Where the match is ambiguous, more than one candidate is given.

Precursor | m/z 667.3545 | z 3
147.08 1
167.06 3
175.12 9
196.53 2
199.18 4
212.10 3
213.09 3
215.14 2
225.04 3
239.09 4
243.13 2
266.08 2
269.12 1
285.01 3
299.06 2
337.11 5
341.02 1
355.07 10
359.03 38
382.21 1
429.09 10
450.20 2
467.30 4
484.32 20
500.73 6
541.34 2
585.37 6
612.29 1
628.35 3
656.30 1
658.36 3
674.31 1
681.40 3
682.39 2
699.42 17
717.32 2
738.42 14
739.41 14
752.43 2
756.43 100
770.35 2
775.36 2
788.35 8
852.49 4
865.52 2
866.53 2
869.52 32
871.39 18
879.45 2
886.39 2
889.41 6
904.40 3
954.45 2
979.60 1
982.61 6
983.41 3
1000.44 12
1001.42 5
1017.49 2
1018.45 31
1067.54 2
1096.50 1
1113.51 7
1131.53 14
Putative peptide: NPGLTM[Oxidation]SATELIGNTPLVR (confidence 98%)
Chemical formula: C85H146N24O29S
Error: +0.4 ppm
Share of listed intensity explained: 73%
Bonds covered: 13 of 18
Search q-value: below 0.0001
Observed mass: 1999.042 Da
Explained peaks: 175.12 is y1 | 484.32 is y4 | 585.37 is y5 | 699.42 is y6 | 756.43 is y7 | 869.52 is y8 | 982.61 is y9 | 212.10 is b2 | 269.12 is b3 | 382.21 is b4 | 717.32 is b7 | 788.35 is b8 | 889.41 is b9 | 1018.45 is b10 | 1131.53 is b11 | 467.30 is y4-NH3 | 681.40 is y6-H2O | 682.39 is y6-NH3 | 738.42 is y7-H2O | 739.41 is y7-NH3 | 852.49 is y8-NH3 | 770.35 is b8-H2O | 871.39 is b9-H2O | 954.45 is b10-CH4SO | 1000.44 is b10-H2O | 1001.42 is b10-NH3 | 1067.54 is b11-CH4SO | 1113.51 is b11-H2O | 215.14 is int(LT) | 243.13 is int(EL)

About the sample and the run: The sample derives from Sordaria macrospora. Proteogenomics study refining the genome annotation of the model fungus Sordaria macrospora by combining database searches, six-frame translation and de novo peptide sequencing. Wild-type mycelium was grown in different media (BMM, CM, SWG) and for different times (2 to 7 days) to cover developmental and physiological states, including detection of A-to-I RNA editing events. The sample: strain: R19027 (wild type); genotype: wild type; genome: PRJNA391581; material: mycelium; time: 7 days; medium: BMM liquid medium; method: trypsin digestion, pH 8. Proteins were proteolysed with trypsin.